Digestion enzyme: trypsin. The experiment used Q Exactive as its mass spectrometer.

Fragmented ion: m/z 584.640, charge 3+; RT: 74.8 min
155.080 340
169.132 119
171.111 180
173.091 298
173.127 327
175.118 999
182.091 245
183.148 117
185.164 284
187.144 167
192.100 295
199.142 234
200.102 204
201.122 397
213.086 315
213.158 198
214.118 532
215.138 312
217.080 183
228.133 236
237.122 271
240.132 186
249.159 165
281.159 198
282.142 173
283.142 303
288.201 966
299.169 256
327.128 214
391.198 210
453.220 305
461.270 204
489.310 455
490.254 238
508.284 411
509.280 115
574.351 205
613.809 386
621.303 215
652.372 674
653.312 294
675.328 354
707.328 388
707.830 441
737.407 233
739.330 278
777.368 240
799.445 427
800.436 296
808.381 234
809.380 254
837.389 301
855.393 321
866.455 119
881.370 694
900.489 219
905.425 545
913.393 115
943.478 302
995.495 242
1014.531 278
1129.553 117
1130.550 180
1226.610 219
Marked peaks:
y1 175.12
b2-H2O 182.09
b2 200.10
b3-H2O 281.16
b3-NH3 282.14
b3 299.17
internal-NPD 327.13
y4 489.31
b5-H2O 508.28
y10++ 613.81
y5 652.37
y6 799.45
y7 900.49
y8 1014.53
y9 1129.55
y10 1226.61
Peptide candidates:
  QAVINPDNTFYSVKR (99%)
Mods: none
Molecular formula: C78H122N22O24
Bond coverage: 10 of 14
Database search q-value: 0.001
Measured neutral mass: 1750.898 Da
Residues the ladder does not order: Q1-A2, I4-N5, S12-K14